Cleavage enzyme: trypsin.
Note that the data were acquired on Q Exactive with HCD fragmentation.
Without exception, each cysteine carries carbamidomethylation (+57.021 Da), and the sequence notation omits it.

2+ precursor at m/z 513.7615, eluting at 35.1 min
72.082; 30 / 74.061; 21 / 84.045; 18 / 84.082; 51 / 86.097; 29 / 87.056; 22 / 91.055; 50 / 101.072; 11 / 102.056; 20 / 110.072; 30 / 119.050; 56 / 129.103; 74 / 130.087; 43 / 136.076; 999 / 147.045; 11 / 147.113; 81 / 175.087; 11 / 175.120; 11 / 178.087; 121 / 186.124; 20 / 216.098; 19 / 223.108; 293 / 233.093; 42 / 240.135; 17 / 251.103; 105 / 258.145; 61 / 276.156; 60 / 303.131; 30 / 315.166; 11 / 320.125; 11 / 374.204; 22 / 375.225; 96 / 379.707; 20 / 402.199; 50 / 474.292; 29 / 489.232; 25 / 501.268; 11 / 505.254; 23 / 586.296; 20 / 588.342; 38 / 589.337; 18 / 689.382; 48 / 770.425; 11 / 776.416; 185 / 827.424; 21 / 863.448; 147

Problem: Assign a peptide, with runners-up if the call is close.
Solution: YSSTNVVEK (very strong)

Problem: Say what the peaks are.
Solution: 147.113 (y1), 276.156 (y2), 375.225 (y3), 474.292 (y4), 588.342 (y5), 689.382 (y6), 776.416 (y7), 863.448 (y8), 251.103 (b2), 129.103 (y1-18), 130.087 (y1-17), 258.145 (y2-18), 379.707 (y7-18^2), 233.093 (b2-18), 320.125 (b3-18), 223.108 (a2), 216.098 (internal-TN), 303.131 (internal-STN), 315.166 (internal-TNV), 402.199 (internal-STNV), 72.082 (Imm-V), 74.061 (Imm-T), 84.045 (Imm-E-18), 84.082 (Imm-K-17), 87.056 (Imm-N), 102.056 (Imm-E), 136.076 (Imm-Y)

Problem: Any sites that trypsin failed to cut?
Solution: Zero.

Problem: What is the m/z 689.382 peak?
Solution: m/z 689.382: y6, the last 6 residues (TNVVEK), charge 1+.